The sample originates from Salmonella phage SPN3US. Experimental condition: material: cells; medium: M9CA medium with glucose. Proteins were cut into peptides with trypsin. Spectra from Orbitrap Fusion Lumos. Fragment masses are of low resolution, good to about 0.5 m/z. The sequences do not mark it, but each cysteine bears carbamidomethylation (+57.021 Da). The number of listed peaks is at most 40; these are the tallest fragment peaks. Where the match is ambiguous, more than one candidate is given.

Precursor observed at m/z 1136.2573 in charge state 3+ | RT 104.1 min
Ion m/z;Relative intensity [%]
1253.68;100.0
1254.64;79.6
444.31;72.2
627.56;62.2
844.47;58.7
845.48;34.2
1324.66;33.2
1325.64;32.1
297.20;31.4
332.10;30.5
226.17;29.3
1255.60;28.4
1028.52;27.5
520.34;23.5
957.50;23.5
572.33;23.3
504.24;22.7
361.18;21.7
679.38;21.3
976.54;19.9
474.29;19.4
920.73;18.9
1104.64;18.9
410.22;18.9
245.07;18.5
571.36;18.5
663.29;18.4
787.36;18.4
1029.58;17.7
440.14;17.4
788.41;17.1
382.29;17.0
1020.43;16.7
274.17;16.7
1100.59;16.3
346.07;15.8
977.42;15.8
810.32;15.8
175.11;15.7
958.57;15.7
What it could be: {"QLSAHPGIVQEGYDETDEIAPGAALGSLLLSVR": 0.90}
PTMs: none
Monoisotopic mass: 3405.7416 Da
Cleavages seen: 11 of 32
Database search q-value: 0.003
Protein match: Putative major capsid protein (SPN3US_0075, G5DEG8)
Residues: 271-303
Observed mass: 3405.750 Da
Peptide ends: one end was not made by the enzyme
Order not fixed by the main ion series: Q1-G7, I8-D17, E18-I19, P21-A23, G26-L29
Marked peaks: 175.11 = y(1), 274.17 = y(2), 346.07 = b(7)++, 361.18 = y(3), 474.29 = y(4), 627.56 = y(13)++, 663.29 = a(7) or y(14)++, 787.36 = y(7) or b(8)-NH3, 844.47 = y(8), 845.48 = y(8) 13C, 920.73 = b(17)++, 957.50 = y(9), 958.57 = y(9) 13C, 976.54 = b(18)-H2O++, 1028.52 = y(10), 1029.58 = y(10) 13C, 1253.68 = y(13), 1254.64 = y(13) 13C, 1324.66 = y(14), 1325.64 = y(14) 13C